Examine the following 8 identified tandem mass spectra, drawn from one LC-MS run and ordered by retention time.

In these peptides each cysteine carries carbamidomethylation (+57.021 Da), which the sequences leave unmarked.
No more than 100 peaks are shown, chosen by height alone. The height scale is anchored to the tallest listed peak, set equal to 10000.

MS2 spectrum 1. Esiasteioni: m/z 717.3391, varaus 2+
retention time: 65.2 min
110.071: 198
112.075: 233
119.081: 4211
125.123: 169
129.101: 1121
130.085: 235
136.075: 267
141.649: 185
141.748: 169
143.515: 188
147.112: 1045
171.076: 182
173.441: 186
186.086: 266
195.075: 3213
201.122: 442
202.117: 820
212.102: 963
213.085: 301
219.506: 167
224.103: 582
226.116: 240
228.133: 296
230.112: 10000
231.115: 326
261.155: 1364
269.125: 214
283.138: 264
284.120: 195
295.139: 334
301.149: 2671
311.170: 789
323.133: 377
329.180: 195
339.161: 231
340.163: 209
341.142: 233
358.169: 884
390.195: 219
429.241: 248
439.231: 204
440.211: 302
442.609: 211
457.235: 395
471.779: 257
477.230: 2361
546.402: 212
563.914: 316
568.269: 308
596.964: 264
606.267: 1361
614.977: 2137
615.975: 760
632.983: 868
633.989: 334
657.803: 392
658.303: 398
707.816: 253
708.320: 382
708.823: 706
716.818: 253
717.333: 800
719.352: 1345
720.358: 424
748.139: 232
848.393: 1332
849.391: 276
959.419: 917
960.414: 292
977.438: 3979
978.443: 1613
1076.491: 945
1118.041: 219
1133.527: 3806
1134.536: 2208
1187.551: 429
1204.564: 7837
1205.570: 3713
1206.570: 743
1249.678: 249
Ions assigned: y1-H2O (129.101) | y1-NH3 (130.085) | y1 (147.112) | a2 (202.117) | b2-H2O (212.102) | b2-NH3 (213.085) | internal-AGV (228.133) | b2 (230.112) | b2 isotope (231.115) | y2 (261.155) | b3-H2O (283.138) | b3-NH3 (284.120) | b3 (301.149) | b4-NH3 (341.142) | b4 (358.169) | y3 (390.195) | a5 (429.241) | b5-H2O (439.231) | b5-NH3 (440.211) | b5 (457.235) | y4 (477.230) | b6-H2O (568.269) | y5 (606.267) | y12-H2O++ (657.803) | y12-NH3++ (658.303) | p-H2O++ (708.320) | p-NH3++ (708.823) | p++ (717.333) | y6 (719.352) | y6 isotope (720.358) | y7 (848.393) | y7 isotope (849.391) | y8-H2O (959.419) | y8-H2O isotope (960.414) | y8 (977.438) | y8 isotope (978.443) | y9 (1076.491) | y10 (1133.527) | y10 isotope (1134.536) | y11-NH3 (1187.551) | y11 (1204.564) | y11 isotope (1205.570) | y11 2nd isotope (1206.570)
Interpretation: TQAGVEELESENK
Estimated confidence: 99%
Modifications: none | Matched intensity: 75% | From protein: Heat shock factor-binding protein 1 (HSBP1, O75506)

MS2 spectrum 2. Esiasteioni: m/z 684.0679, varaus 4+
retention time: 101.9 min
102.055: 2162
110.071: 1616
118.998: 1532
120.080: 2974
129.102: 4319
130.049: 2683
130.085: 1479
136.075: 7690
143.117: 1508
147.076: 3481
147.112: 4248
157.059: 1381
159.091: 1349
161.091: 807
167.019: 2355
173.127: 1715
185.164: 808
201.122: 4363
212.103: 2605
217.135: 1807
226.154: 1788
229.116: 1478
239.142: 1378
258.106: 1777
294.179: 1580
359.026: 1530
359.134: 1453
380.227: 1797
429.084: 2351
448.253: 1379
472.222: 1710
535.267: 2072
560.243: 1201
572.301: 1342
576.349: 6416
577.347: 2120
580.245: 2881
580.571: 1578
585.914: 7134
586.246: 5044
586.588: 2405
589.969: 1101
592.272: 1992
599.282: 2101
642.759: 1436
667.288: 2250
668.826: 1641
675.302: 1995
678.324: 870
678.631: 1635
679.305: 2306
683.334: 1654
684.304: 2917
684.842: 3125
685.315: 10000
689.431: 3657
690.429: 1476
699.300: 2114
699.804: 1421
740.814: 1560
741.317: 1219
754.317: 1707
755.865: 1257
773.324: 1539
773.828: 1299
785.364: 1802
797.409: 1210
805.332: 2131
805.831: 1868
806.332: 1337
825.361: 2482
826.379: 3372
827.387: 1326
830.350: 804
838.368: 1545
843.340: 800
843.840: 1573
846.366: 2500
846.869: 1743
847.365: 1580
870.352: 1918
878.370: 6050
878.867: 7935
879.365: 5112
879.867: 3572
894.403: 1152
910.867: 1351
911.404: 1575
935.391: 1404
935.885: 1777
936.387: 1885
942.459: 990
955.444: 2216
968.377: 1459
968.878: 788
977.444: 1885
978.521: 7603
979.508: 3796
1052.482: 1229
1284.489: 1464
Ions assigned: imm E (102.055) | imm H (110.071) | imm F (120.080) | y1-NH3 (130.049) | y1 (147.076) | b2 (226.154) | b5++ (239.142) | y2-H2O (258.106) | internal-PPV (294.179) | internal-PNM[+15.9949] (359.134) | b4 (380.227) | internal-PGPPV (448.253) | internal-PNM[+15.9949]L (472.222) | y4 (560.243) | b6 (576.349) | b6 isotope (577.347) | y15+++ (585.914) | y15+++ isotope (586.246) | y11++ (642.759) | b13++ (668.826) | b7 (689.431) | b7 isotope (690.429) | y12++ (699.300) | y12++ isotope (699.804) | y6 (754.317) | y7 (825.361) | y15-CH4SO++ (846.366) | y15-CH4SO++ isotope (846.869) | y15-CH4SO++ 2nd isotope (847.365) | y15++ (878.370) | y15++ isotope (878.867) | y15++ 2nd isotope (879.365) | y15++ 3rd isotope (879.867) | y16++ (935.885) | y16++ isotope (936.387) | b10 (978.521)
Interpretation: KPGPPVLSSDPNM[+15.9949]LSNEEAGHHFEQ
Estimated confidence: 99%
Modifications: oxidation on M13 | Matched intensity: 44% | From protein: Nuclear pore complex protein Nup155 (NUP155, O75694)

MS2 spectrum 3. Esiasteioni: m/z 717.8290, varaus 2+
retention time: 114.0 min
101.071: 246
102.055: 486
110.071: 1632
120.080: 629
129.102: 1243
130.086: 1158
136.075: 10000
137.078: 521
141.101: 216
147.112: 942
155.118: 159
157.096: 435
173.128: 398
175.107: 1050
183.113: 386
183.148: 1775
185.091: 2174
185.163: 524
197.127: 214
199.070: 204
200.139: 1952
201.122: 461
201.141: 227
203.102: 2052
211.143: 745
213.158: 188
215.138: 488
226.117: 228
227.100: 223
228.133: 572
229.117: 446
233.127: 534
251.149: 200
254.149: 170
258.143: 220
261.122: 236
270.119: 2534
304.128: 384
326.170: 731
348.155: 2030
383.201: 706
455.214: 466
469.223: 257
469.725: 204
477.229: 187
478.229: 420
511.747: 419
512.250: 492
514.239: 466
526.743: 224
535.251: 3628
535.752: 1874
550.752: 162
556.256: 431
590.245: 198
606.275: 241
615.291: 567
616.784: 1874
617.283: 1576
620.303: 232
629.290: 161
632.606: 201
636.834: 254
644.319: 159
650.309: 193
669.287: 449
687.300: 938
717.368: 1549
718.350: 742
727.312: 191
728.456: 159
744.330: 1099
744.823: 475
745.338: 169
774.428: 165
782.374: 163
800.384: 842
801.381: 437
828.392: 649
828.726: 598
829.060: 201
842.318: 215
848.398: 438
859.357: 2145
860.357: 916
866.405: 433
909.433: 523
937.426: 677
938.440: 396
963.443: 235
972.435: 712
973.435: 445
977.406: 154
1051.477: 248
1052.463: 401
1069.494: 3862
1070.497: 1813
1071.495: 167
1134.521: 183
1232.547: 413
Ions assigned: imm E (102.055) | imm H (110.071) | imm Y (136.075) | imm Y isotope (137.078) | a2 (175.107) | internal-PI-CO (183.148) | b2-H2O (185.091) | internal-ID-CO (201.122) | b2 (203.102) | internal-PI (211.143) | internal-ID (229.117) | internal-YP-CO (233.127) | internal-IH (251.149) | internal-YP (261.122) | y2 (270.119) | internal-PID (326.170) | b3-H2O (348.155) | y3 (383.201) | internal-PIDE (455.214) | y4 (514.239) | y9-NH3++ (526.743) | y9++ (535.251) | y9++ isotope (535.752) | internal-PIDET (556.256) | y5 (615.291) | y10++ (616.784) | y10++ isotope (617.283) | internal-PIDETM (687.300) | y6-NH3 (727.312) | y6 (744.330) | y6 isotope (745.338) | y7-NH3 (842.318) | y7 (859.357) | y7 isotope (860.357) | y8 (972.435) | y8 isotope (973.435) | y9-H2O (1051.477) | b9 (1052.463) | y9 (1069.494) | y9 isotope (1070.497) | y9 2nd isotope (1071.495) | y10 (1232.547)
Interpretation: TTYPIDETMIHN
Estimated confidence: 99%
Modifications: none | Matched intensity: 68% | From protein: GDP-L-fucose synthase (GFUS, Q13630)

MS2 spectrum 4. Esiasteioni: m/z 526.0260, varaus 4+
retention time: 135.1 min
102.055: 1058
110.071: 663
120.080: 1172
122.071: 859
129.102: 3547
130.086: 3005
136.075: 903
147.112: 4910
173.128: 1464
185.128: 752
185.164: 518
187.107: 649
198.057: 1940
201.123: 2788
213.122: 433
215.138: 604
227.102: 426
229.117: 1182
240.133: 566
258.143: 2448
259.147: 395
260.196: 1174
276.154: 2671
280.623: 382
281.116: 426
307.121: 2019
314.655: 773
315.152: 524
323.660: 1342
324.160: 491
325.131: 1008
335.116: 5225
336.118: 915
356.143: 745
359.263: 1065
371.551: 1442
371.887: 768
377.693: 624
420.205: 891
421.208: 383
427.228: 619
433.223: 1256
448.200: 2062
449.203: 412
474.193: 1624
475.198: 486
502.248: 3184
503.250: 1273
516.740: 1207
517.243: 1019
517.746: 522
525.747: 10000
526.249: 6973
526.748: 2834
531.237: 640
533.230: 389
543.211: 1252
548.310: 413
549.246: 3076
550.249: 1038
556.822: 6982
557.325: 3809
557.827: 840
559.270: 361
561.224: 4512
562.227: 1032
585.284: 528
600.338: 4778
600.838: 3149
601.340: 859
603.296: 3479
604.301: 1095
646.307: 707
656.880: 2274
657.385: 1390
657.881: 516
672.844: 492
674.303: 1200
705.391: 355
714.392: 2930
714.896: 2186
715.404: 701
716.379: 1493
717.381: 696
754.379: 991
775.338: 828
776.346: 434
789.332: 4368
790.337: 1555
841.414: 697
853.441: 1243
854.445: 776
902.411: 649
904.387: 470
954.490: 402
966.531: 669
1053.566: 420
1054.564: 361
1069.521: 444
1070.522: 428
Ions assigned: y1-H2O (129.102) | y1-NH3 (130.086) | y1 (147.112) | y2 (260.196) | b5++ (281.116) | y3 (359.263) | y10+++ (371.551) | y10+++ isotope (371.887) | b4 (474.193) | b4 isotope (475.198) | a5 (533.230) | b5-H2O (543.211) | y10-NH3++ (548.310) | y10++ (556.822) | y10++ isotope (557.325) | y10++ 2nd isotope (557.827) | b5 (561.224) | b5 isotope (562.227) | y11++ (600.338) | y11++ isotope (600.838) | y11++ 2nd isotope (601.340) | y12++ (656.880) | y12++ isotope (657.385) | y12++ 2nd isotope (657.881) | b6 (674.303) | y13-H2O++ (705.391) | y13++ (714.392) | y13++ isotope (714.896) | y13++ 2nd isotope (715.404) | b7 (789.332) | b7 isotope (790.337) | b8 (902.411)
Interpretation: SRDDSLDLSPQGRLSDVLK
Estimated confidence: 99%
Modifications: none | Matched intensity: 42% | From protein: E3 ubiquitin-protein ligase TRIP12 (TRIP12, Q14669)

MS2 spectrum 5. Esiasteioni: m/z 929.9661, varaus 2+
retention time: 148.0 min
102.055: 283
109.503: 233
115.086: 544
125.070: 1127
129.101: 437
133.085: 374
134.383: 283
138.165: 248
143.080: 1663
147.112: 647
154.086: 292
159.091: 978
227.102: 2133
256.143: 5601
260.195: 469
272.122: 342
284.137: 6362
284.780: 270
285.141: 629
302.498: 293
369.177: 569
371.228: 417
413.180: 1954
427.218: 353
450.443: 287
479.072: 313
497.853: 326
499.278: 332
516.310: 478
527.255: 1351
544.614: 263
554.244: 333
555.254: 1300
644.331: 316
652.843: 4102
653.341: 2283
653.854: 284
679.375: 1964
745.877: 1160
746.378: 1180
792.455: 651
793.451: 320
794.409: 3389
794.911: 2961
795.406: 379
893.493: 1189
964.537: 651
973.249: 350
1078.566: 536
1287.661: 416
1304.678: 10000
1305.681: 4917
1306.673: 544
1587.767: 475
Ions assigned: imm E (102.055) | a2 (115.086) | b2-H2O (125.070) | y1-H2O (129.101) | b2 (143.080) | y1 (147.112) | imm W (159.091) | internal-EP (227.102) | internal-PW-CO (256.143) | y2 (260.195) | b3 (272.122) | internal-PW (284.137) | internal-PW isotope (285.141) | b4 (369.177) | y3-NH3 (371.228) | internal-EPW (413.180) | y4-NH3 (499.278) | y4 (516.310) | a5 (527.255) | b5 (555.254) | y11-NH3++ (644.331) | y11++ (652.843) | y11++ isotope (653.341) | y5 (679.375) | y12++ (745.877) | y12++ isotope (746.378) | y6 (792.455) | y6 isotope (793.451) | y13++ (794.409) | y13++ isotope (794.911) | y13++ 2nd isotope (795.406) | y7 (893.493) | y8 (964.537) | y9 (1078.566) | y11-NH3 (1287.661) | y11 (1304.678) | y11 isotope (1305.681) | y11 2nd isotope (1306.673)
Interpretation: AAEPWPENATLYQQLK
Estimated confidence: 99%
Modifications: none | Matched intensity: 93% | From protein: Metaxin-2 (MTX2, O75431)

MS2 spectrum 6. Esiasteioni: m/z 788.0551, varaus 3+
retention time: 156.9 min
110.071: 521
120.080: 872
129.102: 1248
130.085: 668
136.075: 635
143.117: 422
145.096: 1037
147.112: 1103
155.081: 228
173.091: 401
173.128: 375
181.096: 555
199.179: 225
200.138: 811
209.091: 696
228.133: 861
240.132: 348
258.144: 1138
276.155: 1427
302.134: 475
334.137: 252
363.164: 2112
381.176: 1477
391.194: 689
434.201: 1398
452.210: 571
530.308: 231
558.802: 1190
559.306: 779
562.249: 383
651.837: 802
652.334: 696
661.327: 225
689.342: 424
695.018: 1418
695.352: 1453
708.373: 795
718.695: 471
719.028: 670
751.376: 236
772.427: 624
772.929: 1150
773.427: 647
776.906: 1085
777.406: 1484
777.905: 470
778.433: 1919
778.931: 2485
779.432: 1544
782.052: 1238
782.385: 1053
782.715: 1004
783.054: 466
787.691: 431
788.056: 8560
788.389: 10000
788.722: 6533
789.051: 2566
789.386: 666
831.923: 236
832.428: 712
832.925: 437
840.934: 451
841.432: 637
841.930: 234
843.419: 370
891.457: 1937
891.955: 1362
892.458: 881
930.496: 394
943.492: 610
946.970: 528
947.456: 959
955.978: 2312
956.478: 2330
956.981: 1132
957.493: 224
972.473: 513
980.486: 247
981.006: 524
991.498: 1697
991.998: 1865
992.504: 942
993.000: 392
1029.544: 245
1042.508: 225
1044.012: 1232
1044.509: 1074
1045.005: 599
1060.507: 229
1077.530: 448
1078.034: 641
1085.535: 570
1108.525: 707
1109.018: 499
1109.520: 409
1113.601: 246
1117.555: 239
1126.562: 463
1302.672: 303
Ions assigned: imm H (110.071) | y1-H2O (129.102) | y1-NH3 (130.085) | internal-AT-CO (145.096) | y1 (147.112) | internal-AT-H2O (155.081) | internal-AT (173.091) | a2 (181.096) | internal-QV-CO (200.138) | b2 (209.091) | internal-QV (228.133) | y2-H2O (258.144) | y2 (276.155) | internal-TAE (302.134) | b4-H2O (363.164) | b4 (381.176) | b5-H2O (434.201) | b5 (452.210) | y9++ (558.802) | y9++ isotope (559.306) | y11++ (651.837) | y11++ isotope (652.334) | y18+++ (695.018) | y18+++ isotope (695.352) | y12++ (708.373) | y19+++ (718.695) | y19+++ isotope (719.028) | y13++ (776.906) | y13++ isotope (777.406) | y13++ 2nd isotope (777.905) | p-H2O+++ (782.052) | p-H2O+++ isotope (782.385) | p-H2O+++ 2nd isotope (782.715) | p-H2O+++ 3rd isotope (783.054) | p+++ (788.056) | p+++ isotope (788.389) | p+++ 2nd isotope (788.722) | p+++ 3rd isotope (789.051) | y14-H2O++ (831.923) | y14-NH3++ (832.428) | y14-NH3++ isotope (832.925) | y14++ (840.934) | y14++ isotope (841.432) | y14++ 2nd isotope (841.930) | y15++ (891.457) | y15++ isotope (891.955) | y15++ 2nd isotope (892.458) | y16-H2O++ (946.970) | y16-NH3++ (947.456) | y16++ (955.978) | y16++ isotope (956.478) | y16++ 2nd isotope (956.981) | y17++ (991.498) | y17++ isotope (991.998) | y17++ 2nd isotope (992.504) | y17++ 3rd isotope (993.000) | b19++ (1044.012) | b19++ isotope (1044.509) | b19++ 2nd isotope (1045.005) | b10 (1060.507) | y19++ (1077.530) | y19++ isotope (1078.034) | b20++ (1108.525) | b20++ isotope (1109.018) | b20++ 2nd isotope (1109.520) | y20-NH3++ (1117.555) | y11 (1302.672)
Interpretation: [-17.0265]-QPATAETQHIADQVRSQLEEK
Estimated confidence: 99%
Modifications: cyclisation to pyroglutamate on the N-terminus | Matched intensity: 81% | From protein: Cystatin-B (CSTB, P04080)

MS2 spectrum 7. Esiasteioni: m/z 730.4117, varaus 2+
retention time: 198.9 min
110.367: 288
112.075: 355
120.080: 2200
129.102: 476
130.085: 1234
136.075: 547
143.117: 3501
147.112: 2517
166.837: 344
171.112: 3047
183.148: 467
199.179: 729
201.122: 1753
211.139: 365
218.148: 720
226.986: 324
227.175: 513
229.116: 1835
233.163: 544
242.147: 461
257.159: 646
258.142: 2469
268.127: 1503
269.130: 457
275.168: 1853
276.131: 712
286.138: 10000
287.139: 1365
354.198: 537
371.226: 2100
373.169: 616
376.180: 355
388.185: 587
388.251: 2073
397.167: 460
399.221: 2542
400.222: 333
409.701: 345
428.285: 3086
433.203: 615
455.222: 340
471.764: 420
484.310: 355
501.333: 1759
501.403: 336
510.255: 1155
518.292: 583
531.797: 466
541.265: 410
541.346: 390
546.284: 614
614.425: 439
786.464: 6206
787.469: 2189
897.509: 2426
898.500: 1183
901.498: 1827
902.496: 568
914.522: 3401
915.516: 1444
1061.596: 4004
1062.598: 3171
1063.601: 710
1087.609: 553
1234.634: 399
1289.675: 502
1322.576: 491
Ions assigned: imm F (120.080) | y1-H2O (129.102) | y1-NH3 (130.085) | a2 (143.117) | y1 (147.112) | b2 (171.112) | internal-IL-CO (199.179) | internal-LD-CO (201.122) | internal-IL (227.175) | internal-LD (229.116) | internal-LQ (242.147) | y2-H2O (257.159) | a3 (258.142) | b3-H2O (268.127) | b3-H2O isotope (269.130) | y2 (275.168) | internal-FQ (276.131) | b3 (286.138) | b3 isotope (287.139) | y3-NH3 (371.226) | y3 (388.251) | b4 (399.221) | b4 isotope (400.222) | y4-NH3 (484.310) | y4 (501.333) | a5 (518.292) | b5 (546.284) | y5 (614.425) | y7 (786.464) | y7 isotope (787.469) | y8-NH3 (897.509) | y8 (914.522) | y9 (1061.596) | y9 isotope (1062.598) | y9 2nd isotope (1063.601)
Interpretation: GLDLFQGDILLQK
Estimated confidence: 99%
Modifications: none | Matched intensity: 77% | From protein: Meprin A subunit alpha (MEP1A, Q16819)

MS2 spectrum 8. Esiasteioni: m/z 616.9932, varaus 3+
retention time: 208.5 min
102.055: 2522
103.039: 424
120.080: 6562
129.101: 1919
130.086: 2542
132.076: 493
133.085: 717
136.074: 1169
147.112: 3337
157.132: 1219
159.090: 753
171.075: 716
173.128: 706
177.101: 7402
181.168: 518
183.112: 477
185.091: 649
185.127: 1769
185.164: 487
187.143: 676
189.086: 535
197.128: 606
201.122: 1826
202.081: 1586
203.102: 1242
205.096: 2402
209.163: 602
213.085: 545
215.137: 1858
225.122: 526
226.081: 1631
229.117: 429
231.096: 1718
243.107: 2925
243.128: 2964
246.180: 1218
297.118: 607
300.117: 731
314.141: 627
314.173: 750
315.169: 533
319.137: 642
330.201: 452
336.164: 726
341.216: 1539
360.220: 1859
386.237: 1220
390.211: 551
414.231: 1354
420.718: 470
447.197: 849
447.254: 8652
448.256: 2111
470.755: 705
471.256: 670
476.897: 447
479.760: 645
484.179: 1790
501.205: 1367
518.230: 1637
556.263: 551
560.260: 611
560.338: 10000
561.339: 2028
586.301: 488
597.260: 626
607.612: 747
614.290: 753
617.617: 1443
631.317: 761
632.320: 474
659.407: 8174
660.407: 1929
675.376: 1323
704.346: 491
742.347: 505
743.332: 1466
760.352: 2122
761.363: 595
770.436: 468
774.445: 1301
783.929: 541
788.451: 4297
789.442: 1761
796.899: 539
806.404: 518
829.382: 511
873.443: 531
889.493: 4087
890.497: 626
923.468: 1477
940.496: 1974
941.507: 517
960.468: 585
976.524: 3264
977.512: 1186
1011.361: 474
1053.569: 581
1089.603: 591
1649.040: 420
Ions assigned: imm E (102.055) | imm F (120.080) | y1-H2O (129.101) | y1-NH3 (130.086) | y1 (147.112) | internal-AI-CO (157.132) | internal-ST-H2O (171.075) | internal-LS-CO (173.128) | a2 (177.101) | internal-LS-H2O (183.112) | internal-AI (185.127) | internal-ST (189.086) | internal-LS (201.122) | internal-SN (202.081) | internal-TE-CO (203.102) | b2 (205.096) | internal-TE-H2O (213.085) | internal-EV (229.117) | internal-TE (231.096) | internal-NQ (243.107) | y2 (246.180) | b3 (319.137) | y6++ (330.201) | y3 (360.220) | internal-VLSN (414.231) | b4 (447.197) | y4 (447.254) | y4 isotope (448.256) | y9-H2O++ (479.760) | b5-NH3 (501.205) | b5 (518.230) | y5 (560.338) | y5 isotope (561.339) | b6-NH3 (614.290) | b6 (631.317) | b6 isotope (632.320) | y6 (659.407) | y6 isotope (660.407) | b7-H2O (742.347) | b7-NH3 (743.332) | b7 (760.352) | y7-H2O (770.436) | y7 (788.451) | b8 (873.443) | y8 (889.493) | y8 isotope (890.497) | b9 (960.468) | y9 (976.524) | y10 (1089.603)
Interpretation: GFNQAIELSTEVLSNVK
Estimated confidence: 99%
Modifications: none | Matched intensity: 71% | From protein: Eukaryotic peptide chain release factor subunit 1 (ETF1, P62495)

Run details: Taxonomy: Homo sapiens. Sample details: material: colorectal tissue, microdissected cells (FFPE); clinical group: adenoma. Fragmentation was done with HCD.